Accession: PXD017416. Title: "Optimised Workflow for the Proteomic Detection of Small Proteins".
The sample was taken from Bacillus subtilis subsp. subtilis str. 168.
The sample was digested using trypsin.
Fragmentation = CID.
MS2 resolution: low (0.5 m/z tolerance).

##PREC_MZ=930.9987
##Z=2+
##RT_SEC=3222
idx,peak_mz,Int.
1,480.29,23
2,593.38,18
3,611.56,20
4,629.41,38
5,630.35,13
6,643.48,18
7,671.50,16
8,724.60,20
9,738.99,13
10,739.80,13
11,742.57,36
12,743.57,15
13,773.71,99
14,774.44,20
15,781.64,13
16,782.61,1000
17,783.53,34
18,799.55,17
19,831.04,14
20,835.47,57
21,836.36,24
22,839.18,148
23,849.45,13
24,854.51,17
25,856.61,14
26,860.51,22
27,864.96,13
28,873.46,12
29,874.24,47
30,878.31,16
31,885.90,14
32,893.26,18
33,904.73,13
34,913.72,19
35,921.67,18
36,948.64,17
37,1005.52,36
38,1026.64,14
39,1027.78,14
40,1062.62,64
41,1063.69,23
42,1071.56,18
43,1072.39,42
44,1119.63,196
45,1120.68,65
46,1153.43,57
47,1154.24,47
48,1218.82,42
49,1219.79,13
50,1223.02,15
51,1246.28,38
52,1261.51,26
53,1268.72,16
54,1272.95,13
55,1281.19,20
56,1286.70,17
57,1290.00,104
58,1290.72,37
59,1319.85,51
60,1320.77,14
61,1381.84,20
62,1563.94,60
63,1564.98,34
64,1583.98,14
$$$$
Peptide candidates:
1. LAIPFTVGGGINQLSDMK (high, 99%)
Modifications: none | Error: +0.7 ppm | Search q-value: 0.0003 | Protein's organism: Bacillus subtilis | Neutral mass: 1859.983 Da | Stretches of unproven order: L1-A2, P4-F5, G10-I11, N12-L14, S15-D16, M17-K18
Interpreted peaks: y4 = 480.29; b7 = 742.57; b7 isotope = 743.57; y15-H2O++ = 773.71; y15++ = 782.61; y7 = 835.47; y7 isotope = 836.36; y16++ = 839.18; b9 = 856.61; y9 = 1005.52; y10 = 1062.62; y10 isotope = 1063.69; y11 = 1119.63; y11 isotope = 1120.68; y12 = 1218.82; y12 isotope = 1219.79; y13 = 1319.85; y13 isotope = 1320.77; b14 = 1381.84; y15 = 1563.94; y15 isotope = 1564.98; b16 = 1583.98